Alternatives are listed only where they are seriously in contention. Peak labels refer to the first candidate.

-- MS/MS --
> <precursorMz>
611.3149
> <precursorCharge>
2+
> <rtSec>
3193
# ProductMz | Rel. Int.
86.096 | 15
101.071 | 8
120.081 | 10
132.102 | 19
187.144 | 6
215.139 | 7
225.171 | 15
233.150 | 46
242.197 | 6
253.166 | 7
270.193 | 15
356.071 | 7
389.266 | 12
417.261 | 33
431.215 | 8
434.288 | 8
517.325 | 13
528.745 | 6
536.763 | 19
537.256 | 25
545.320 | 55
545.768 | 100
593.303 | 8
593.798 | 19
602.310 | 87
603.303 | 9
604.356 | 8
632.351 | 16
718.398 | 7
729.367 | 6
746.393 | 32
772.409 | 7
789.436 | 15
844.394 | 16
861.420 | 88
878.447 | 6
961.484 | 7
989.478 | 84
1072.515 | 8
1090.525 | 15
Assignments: y1 (132.102); y2 (233.150); b2 (270.193); b3 (417.261); b4 (545.320); b5 (632.351); b6 (746.393); b7 (861.420); b7 2+ (431.215); b8 (989.478); b9 (1090.525); b9 2+ (545.768); y2-H2O (215.139); b2-NH3 (253.166); b6-NH3 (729.367); b7-NH3 (844.394); b9-H2O (1072.515); b9-H2O 2+ (536.763); b9-NH3 2+ (537.256); a2 (242.197); a3 (389.266); a4 (517.325); a5 (604.356); a6 (718.398); a8 (961.484); parent-H2O 2+ (602.310); immonium L/I (86.096); immonium Q (101.071); immonium F (120.081)
Ranking:
- RLFQSNDQTL	0.99
Calculated mass: 1220.6149 Da
Intensity explained: 88%
Bond coverage: 8 of 9
Protein: Coatomer subunit gamma-2 (COPG2, Q9UBF2)
Location: 75-84
Protein's organism: Homo sapiens

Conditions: Species: Homo sapiens. Conditions of this sample: run type: fraction series; strain: SK-N-MC expressing HLA-A*02:01; material: cells; health: Ewing sarcoma; treatment: interferon gamma; dose: 100 IU/mL; time: 24 h; extract: HLA class I peptides (bb7.2 immunoprecipitation); fraction: 8. The peptides were analyzed without enzymatic digestion. MS instrument: Orbitrap Fusion | fragmentation: HCD.